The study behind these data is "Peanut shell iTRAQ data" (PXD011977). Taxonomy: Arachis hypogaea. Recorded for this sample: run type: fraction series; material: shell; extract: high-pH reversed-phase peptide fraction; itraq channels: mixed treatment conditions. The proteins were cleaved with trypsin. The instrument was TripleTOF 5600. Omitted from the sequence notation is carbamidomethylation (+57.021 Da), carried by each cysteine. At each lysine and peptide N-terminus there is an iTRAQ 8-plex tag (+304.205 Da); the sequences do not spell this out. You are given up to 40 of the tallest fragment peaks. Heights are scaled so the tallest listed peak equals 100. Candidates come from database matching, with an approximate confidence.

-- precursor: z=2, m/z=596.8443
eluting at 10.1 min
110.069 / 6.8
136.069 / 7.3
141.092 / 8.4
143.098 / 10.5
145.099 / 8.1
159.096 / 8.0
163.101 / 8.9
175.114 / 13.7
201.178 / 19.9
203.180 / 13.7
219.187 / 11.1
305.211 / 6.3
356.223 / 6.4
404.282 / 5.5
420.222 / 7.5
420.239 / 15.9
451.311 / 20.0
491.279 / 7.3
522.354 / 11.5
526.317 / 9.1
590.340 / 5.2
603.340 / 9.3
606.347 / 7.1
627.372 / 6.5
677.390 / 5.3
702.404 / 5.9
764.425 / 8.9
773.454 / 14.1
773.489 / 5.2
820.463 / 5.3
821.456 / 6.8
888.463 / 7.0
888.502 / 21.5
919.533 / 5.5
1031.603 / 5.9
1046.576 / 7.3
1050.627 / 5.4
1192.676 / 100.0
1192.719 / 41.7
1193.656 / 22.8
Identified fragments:
603.340  y5
702.404  y6 +V
773.454  y7 +A
420.239  b1 +D
491.279  b2 +A
590.340  b3 +V
356.223  y3-NH3
1192.676  precursor
305.211  tag ion
Peptide: DAVTEVVR - 90%
Mods: only the fixed ones
Error: -2.1 ppm
Intensity explained: 34%
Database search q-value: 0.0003
Order not fixed by the main ion series: T4-R8